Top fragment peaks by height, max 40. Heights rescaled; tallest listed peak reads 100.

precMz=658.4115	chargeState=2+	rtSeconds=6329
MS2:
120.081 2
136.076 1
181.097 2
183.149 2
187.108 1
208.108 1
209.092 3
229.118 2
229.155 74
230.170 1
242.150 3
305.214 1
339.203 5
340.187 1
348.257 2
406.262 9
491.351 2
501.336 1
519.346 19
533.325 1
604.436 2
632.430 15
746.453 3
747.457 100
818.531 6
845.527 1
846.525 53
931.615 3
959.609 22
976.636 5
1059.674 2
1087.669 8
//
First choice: (+304.21)-TLIDVLQPL [99%]
Molecular formula: C55[13C]7H107N11[15N]2O17; Monoisotopic mass: 1314.8083 Da; Mass error: +0.1 ppm; Bonds covered: 7 of 8; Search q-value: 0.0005; From protein: Tryptophan--tRNA ligase, cytoplasmic (Wars1, Q6P7B0); Residues: 437-445; Peptide ends: one end was not made by the enzyme; Order not shown by the fragments: P8-L9
Annotated peaks:
- int ID, 229.118
- y2, 229.155
- int LQ, 242.150
- whole tag, 305.214
- y3-H2O, 339.203
- y3-NH3, 340.187
- b1, 406.262
- a2, 491.351
- b2-H2O, 501.336
- b2, 519.346
- a3, 604.436
- b3, 632.430
- b4, 747.457
- a5, 818.531
- b5, 846.525
- a6, 931.615
- b6, 959.609
- a7, 1059.674
- b7, 1087.669

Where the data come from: Organism(s): Rattus norvegicus. The sample: material: hippocampus; time: aged (70 weeks old at start); tmt mix: ethanol gavage and water gavage rats; fraction: 10. Proteolytic enzyme: trypsin. Acquisition instrument: Q Exactive HF.